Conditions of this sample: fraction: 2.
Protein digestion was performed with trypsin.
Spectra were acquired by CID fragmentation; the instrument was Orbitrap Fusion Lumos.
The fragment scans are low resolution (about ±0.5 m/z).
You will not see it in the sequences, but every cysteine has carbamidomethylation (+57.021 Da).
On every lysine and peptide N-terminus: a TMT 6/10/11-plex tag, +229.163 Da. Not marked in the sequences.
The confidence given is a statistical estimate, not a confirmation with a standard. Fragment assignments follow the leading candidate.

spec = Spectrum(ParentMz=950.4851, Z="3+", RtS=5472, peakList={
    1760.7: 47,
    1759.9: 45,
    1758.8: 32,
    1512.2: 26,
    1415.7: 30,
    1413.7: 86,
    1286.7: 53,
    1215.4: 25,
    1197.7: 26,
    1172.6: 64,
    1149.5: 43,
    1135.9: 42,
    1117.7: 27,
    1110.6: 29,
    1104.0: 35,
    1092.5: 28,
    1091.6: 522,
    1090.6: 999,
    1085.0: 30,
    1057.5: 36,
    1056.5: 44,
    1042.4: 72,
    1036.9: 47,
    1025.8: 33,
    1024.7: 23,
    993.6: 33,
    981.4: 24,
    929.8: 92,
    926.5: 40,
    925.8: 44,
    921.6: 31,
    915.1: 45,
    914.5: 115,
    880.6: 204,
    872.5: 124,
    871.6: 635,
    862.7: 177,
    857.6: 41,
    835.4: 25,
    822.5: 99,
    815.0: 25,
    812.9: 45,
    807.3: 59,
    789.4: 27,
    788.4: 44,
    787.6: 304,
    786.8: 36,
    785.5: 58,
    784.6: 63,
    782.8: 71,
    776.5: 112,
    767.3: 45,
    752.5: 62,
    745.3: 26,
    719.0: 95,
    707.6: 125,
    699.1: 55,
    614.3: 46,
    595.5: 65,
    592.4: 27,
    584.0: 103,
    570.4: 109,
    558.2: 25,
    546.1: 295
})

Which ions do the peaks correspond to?
1090.6 [y7]; 871.6 [b14-18^2]; 1091.6 [y7+i]; 787.6 [b12^2]; 546.1 [y7^2]; 880.6 [y5 or b14^2]; 707.6 [b11^2]; 570.4 [b3]; 719.0 [y10^2]; 1413.7 [b11]; 595.5 [y8^2]; 752.5 [y4]; 1759.9 [b14]; 993.6 [y6]; 592.4 [y3]

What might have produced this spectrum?
LNIPDTATETQCSVPIQCTDK (confident)

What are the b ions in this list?
b3, b11, b12 and b14.

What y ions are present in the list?
y3, y4, y6, y7, y8 and y10.

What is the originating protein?
TRAF family member-associated NF-kappa-B activator (TANK, Q92844), residues 166 to 186.

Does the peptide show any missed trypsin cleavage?
None present.